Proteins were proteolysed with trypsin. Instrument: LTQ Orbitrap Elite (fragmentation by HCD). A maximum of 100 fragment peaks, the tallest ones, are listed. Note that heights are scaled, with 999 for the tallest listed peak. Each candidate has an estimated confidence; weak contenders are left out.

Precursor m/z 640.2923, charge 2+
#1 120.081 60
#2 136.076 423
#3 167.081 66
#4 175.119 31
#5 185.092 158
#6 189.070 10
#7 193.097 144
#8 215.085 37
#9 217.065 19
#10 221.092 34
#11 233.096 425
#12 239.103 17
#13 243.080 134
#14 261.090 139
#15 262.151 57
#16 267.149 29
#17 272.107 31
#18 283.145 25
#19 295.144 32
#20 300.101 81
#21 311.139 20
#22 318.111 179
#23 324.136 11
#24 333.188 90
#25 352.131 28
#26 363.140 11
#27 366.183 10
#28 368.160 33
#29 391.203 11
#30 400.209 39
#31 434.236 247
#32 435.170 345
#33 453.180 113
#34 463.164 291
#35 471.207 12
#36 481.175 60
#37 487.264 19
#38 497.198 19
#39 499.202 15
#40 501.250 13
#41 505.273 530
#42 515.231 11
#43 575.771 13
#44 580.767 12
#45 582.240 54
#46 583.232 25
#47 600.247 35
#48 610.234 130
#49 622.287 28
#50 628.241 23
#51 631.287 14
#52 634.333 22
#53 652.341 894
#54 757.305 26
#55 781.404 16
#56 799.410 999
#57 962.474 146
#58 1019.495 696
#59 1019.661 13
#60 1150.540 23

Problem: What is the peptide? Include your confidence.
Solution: EMGYFFATASR
Conf.: 0.99

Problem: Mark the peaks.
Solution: 120.08 imm. F | 136.08 imm. Y | 175.12 y1+ | 189.07 int MG | 193.10 int GY-CO | 221.09 int GY | 233.10 a2+ | 243.08 b2-H2O+ | 261.09 b2+ | 262.15 y2+ | 267.15 int FF-CO | 283.15 int YF-CO | 295.14 int FF | 300.10 b3-H2O+ | 311.14 int YF | 318.11 b3+ | 333.19 y3+ | 352.13 int MGY | 366.18 int FFA | 368.16 int GYF | 391.20 y7-H2O++ | 400.21 y7++ | 434.24 y4+ | 453.18 a4+ | 463.16 b4-H2O+ | 481.18 b4+ | 487.26 y5-H2O+ | 499.20 int MGYF | 501.25 y9-H2O++ | 505.27 y5+ | 515.23 int GYFF | 575.77 y10++ | 600.25 a5+ | 610.23 b5-H2O+ | 628.24 b5+ | 631.29 p-H2O++ | 634.33 y6-H2O+ | 652.34 y6+ | 757.31 b6-H2O+ | 781.40 y7-H2O+ | 799.41 y7+ | 962.47 y8+ | 1019.50 y9+ | 1150.54 y10+

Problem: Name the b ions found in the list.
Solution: b2, b3, b4 and b5.

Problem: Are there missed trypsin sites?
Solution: There are none.

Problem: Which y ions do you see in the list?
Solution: y1, y2, y3, y4, y5, y6, y7, y8, y9 and y10.